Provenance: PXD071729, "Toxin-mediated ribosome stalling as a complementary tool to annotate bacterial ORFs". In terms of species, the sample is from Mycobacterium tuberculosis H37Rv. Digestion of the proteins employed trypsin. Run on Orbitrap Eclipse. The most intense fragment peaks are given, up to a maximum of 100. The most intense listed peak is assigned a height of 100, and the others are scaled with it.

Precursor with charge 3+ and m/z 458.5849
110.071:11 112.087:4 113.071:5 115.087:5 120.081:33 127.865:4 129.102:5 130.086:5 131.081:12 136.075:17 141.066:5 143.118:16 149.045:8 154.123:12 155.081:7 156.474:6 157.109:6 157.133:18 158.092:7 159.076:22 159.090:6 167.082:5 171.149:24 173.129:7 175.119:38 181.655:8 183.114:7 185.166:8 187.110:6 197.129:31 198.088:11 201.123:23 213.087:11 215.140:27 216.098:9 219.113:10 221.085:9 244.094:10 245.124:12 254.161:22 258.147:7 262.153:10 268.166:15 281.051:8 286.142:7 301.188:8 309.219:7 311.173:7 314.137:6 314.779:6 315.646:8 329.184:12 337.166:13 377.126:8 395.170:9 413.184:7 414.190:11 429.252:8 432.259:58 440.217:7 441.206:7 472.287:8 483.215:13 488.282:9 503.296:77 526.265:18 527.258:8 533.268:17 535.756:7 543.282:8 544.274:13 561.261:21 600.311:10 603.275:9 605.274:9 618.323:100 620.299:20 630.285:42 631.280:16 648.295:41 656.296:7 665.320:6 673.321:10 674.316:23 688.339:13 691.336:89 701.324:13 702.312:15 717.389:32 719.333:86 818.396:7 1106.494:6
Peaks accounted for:
112.09 imm R-NH3
131.08 a2
141.07 b2-H2O
157.11 y1-H2O
158.09 y1-NH3
159.08 b2
175.12 y1
198.09 b3-H2O
216.10 b3
244.09 int DAG
245.12 y2-NH3
258.15 int SGL
262.15 y2
286.14 int VDA
301.19 a4
311.17 b4-H2O
329.18 b4
432.26 y4
503.30 y5
526.27 b7-H2O
544.27 b7
600.31 y6-H2O
618.32 y6
717.39 y7
Assignment: ASGLSAGIVDAGLSR
Match confidence: 0.99
Modifications: none; Elemental formula: C57H100N18O21; Error: +1.3 ppm; Intensity explained: 33%; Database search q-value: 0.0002; From protein: MoaB/Mog domain-containing protein (moaB2, O53897); Position in protein: 123-137; Neutral mass: 1372.733 Da; Residues the ladder does not order: A1-S2, S5-G7, G12-L13